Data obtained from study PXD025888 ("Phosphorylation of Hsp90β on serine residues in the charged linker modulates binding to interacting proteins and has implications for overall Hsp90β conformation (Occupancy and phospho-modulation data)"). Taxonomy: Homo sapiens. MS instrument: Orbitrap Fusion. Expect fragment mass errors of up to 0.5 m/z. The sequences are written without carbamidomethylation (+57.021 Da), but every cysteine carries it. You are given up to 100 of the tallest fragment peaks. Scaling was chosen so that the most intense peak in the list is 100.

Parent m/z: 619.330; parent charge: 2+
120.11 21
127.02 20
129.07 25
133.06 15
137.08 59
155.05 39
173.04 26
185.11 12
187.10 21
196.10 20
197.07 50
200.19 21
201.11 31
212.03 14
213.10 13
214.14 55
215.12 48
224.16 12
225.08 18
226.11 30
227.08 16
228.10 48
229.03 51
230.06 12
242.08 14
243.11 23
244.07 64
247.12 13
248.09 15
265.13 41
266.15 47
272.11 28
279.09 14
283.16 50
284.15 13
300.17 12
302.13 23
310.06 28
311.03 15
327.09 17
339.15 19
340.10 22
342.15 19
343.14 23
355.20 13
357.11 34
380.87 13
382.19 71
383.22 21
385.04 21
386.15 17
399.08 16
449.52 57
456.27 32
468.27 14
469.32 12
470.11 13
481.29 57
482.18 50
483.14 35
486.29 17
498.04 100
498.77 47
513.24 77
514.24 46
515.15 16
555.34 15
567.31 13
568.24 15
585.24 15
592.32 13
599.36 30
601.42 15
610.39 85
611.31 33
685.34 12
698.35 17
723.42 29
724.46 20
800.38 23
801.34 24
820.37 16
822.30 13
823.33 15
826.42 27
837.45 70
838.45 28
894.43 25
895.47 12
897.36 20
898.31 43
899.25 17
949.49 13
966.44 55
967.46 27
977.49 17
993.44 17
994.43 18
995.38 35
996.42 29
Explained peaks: 155.05 y1, 283.16 y2, 382.19 y3, 481.29 y4, 723.42 y6, 837.45 y7, 966.44 y8, 173.04 b2, 272.11 b3, 137.08 y1-H2O, 265.13 y2-H2O, 592.32 y5-H2O, 949.49 y8-NH3, 244.07 a3, 383.22 y3 13C, 838.45 y7 13C, 967.46 y8 13C
Putative peptide: GDVENIEVVQK(+8) (99%)
PTMs: a heavy SILAC label on K11
Chemical formula: C46[13C]6H88N12[15N]2O20
Theoretical neutral mass: 1236.6441 Da
Backbone bonds with an ion: 8 of 10
Protein: Leucine-rich PPR motif-containing protein, mitochondrial (LRPPRC, P42704)
Taxon: Homo sapiens
Order not fixed by the main ion series: G1-D2, I6-E7